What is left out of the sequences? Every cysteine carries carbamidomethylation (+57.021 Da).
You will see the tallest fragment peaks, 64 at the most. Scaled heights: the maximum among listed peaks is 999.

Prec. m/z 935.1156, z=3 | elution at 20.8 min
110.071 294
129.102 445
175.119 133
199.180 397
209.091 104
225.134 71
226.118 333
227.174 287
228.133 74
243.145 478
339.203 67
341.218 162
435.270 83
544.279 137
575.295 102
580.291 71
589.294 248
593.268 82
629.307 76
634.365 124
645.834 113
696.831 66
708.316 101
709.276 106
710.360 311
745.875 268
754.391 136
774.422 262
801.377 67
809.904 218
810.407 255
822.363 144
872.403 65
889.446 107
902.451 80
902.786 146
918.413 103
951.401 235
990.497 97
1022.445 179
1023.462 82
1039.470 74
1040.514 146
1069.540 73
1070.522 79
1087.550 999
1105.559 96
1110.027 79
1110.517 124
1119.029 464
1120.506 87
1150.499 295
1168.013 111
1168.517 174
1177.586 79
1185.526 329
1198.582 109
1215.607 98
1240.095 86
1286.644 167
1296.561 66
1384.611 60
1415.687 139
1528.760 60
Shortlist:
1. ILNKPEDETHLEAQPTDAS[Phospho]AQFIR - high
Modifications: phosphorylation on S19; Elemental formula: C118H188N33O44P; Calculated mass: 2802.3226 Da; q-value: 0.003; Termini: one end was not made by the enzyme
Peak assignments:
110.071 294 imm H
129.102 445 none
175.119 133 y1
199.180 397 a2
209.091 104 none
225.134 71 none
226.118 333 int(QP)
227.174 287 b2
228.133 74 int(LN)
243.145 478 int(NK)
339.203 67 b6-H2O++
341.218 162 b3
435.270 83 y3
544.279 137 y10-H3PO4++
575.295 102 none
580.291 71 b10-H2O++
589.294 248 b10++
593.268 82 y10++
629.307 76 none
634.365 124 y5
645.834 113 b11++
696.831 66 none
708.316 101 none
709.276 106 int(PEDETH)
710.360 311 b12++
745.875 268 b13++
754.391 136 none
774.422 262 y7-H3PO4
801.377 67 none
809.904 218 b14++
810.407 255 b14++ M+1
822.363 144 none
872.403 65 y7
889.446 107 y8-H3PO4
902.451 80 parent-H3PO4+++
902.786 146 parent-H3PO4+++ M+1
918.413 103 none
951.401 235 none
990.497 97 y9-H3PO4
1022.445 179 none
1023.462 82 none
1039.470 74 none
1040.514 146 b9
1069.540 73 none
1070.522 79 none
1087.550 999 y10-H3PO4
1105.559 96 none
1110.027 79 none
1110.517 124 none
1119.029 464 y20-H3PO4++
1120.506 87 none
1150.499 295 none
1168.013 111 y20++
1168.517 174 y20++ M+1
1177.586 79 b10
1185.526 329 y10
1198.582 109 none
1215.607 98 y11-H3PO4
1240.095 86 y22-H3PO4++
1286.644 167 y12-H3PO4
1296.561 66 y11-NH3
1384.611 60 y12
1415.687 139 y13-H3PO4
1528.760 60 y14-H3PO4

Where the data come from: Cleaved with trypsin. The instrument used was Orbitrap Exploris 480.